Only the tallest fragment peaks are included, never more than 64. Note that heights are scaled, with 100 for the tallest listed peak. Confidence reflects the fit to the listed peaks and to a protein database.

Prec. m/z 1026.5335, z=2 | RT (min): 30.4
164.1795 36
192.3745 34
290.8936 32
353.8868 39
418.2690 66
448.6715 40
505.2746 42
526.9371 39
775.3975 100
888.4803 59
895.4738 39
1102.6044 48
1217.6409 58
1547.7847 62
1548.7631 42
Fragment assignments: 418.27 y4+; 775.40 y8+; 888.48 y9+; 1102.60 y11+; 1217.64 y12+; 1547.78 y16+; 895.47 y18++; 505.27 b4+
Candidate sequences:
* VYKNGSSVDTLLGANDSALK: highly likely, 90%
Mods: none | Molecular formula: C88H146N24O32 | Error: -0.5 ppm

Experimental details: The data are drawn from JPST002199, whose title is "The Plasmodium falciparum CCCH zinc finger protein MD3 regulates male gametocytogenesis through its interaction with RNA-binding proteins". Recorded for this sample: organism: Plasmodium falciparum. Digest: trypsin. Precursors were fragmented using HCD.